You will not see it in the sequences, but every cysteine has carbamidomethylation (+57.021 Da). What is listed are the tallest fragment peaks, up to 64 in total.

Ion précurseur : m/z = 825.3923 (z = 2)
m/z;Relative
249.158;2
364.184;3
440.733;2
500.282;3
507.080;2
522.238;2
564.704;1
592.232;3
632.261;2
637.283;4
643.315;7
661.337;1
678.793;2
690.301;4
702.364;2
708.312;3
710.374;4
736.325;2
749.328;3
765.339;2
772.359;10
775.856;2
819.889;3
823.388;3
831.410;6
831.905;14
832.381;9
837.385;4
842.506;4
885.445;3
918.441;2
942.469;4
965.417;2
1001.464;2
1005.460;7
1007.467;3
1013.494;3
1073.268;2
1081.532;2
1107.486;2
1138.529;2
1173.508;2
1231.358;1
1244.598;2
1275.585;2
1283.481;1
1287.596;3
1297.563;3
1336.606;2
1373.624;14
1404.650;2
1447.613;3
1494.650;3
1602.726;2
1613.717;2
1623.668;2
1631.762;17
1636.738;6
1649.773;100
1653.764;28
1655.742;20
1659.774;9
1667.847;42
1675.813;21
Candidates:
#1 YLSGTDAGLEGGPEAGR 0.90
Modified residues: none | Intensity explained: 37% | Cleavages seen: 7 of 16 | Source protein: BUD13 homolog (Bud13, Q8R149) | Position in protein: 16-32 | Taxon: Mus musculus | Observed mass: 1648.770 Da | Residues whose order the peaks leave open: Y1-L2, G4-D6, G11-R17
What each peak is: 249.158 a2, 364.184 b3, 637.283 b6, 643.315 y7, 690.301 b7-18, 708.312 b7, 765.339 b8, 772.359 y8, 885.445 y9, 942.469 y10, 1007.467 b10, 1013.494 y11, 1373.624 y15, 1649.773 prec

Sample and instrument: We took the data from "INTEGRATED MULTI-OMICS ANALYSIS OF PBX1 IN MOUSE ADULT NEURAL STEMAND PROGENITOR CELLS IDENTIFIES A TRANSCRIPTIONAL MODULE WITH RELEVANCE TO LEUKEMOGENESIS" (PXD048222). The biological source of the sample is Mus musculus. Proteolysis: trypsin. The experiment used timsTOF Pro 2 as its mass spectrometer. Fragment m/z values are singly charged equivalents where a charge could be assigned, and as recorded otherwise.